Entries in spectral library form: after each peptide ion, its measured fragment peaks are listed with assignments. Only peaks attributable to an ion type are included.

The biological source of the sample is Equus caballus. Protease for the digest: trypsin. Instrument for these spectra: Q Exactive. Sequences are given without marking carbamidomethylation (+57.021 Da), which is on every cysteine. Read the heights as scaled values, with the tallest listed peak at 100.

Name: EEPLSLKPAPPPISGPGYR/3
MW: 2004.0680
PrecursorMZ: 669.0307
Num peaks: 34
169.097 6 int. PA
183.148 25 int. PL-CO
211.143 14 int. PL
231.097 22 a2
241.081 22 b2-H2O
259.092 25 b2
280.165 8 int. PLS-H2O
298.176 9 int. PLS
338.134 10 b3-H2O
394.245 13 int. KPAP
405.250 5 int. PPPI
411.260 5 int. PLSL
423.726 15 y8++
451.218 6 b4-H2O
472.253 72 y9++
492.255 11 y4
520.779 100 y10++
538.250 8 b5-H2O
539.354 15 int. PLSLK
549.278 18 y5
583.001 36 y17+++
583.335 43 y17+++ isotope
636.309 56 y6
651.335 7 b6-H2O
749.392 16 y7
768.930 35 y15++
825.471 7 y16++
846.446 76 y8
873.998 42 y17++
943.499 27 y9
947.519 23 b9-H2O
965.535 6 b9
1040.553 7 y10
1208.637 18 y12
Confidence: 0.99